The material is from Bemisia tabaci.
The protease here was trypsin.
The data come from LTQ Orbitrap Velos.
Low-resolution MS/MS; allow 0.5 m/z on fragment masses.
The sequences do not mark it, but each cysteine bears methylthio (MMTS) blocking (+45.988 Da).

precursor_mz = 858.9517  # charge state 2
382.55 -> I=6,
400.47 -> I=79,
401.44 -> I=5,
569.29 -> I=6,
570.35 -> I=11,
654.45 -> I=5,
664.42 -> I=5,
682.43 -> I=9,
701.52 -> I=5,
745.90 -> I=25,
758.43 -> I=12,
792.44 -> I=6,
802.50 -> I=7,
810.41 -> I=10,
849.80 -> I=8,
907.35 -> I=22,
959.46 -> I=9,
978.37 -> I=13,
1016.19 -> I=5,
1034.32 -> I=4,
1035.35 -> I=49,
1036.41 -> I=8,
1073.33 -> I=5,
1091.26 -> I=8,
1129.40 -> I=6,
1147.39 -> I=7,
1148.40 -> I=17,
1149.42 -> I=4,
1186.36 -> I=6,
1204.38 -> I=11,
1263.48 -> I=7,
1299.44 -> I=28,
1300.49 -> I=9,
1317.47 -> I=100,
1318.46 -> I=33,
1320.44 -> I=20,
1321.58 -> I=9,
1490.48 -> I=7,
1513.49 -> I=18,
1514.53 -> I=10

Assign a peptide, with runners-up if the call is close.
  ILGLGDLGACGMGIPVGK (good, 90%)

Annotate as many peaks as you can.
- b14+, 1317.47
- y4+, 400.47
- y11+, 1035.35
- b14+ iso1, 1318.46
- b14-H2O+, 1299.44
- y16++, 745.90
- y9+, 907.35
- y14+, 1320.44
- b16+, 1513.49
- y12+, 1148.40
- y10+, 978.37
- y8+, 758.43
- y6+, 570.35
- b13+, 1204.38
- b9+, 810.41
- b16+ iso1, 1514.53
- b14-H2O+ iso1, 1300.49
- b7+, 682.43
- y14+ iso1, 1321.58
- b10+, 959.46
- y11+ iso1, 1036.41
- precursor-H2O++, 849.80
- y17++, 802.50
- y16+, 1490.48
- y13+, 1263.48
- b12+, 1147.39
- b12-H2O+, 1129.40
- b9-H2O+, 792.44
- b6+, 569.29
- b13-H2O+, 1186.36
- y7+, 701.52
- a7+, 654.45
- b11+, 1016.19
- b7-H2O+, 664.42
- y4+ iso1, 401.44
- y12+ iso1, 1149.42

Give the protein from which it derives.
Malic enzyme (BEMITA_LOCUS8305, A0A9P0C904), residues 202 to 219.

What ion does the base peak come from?
Ion b14+ is the peak at m/z 1317.47: the first 14 residues (ILGLGDLGACGMGI), charge 1+.

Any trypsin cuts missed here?
No missed sites.

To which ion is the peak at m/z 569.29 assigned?
The ion b6+ gives the peak at m/z 569.29; it corresponds to the first 6 residues (ILGLGD), charge 1+.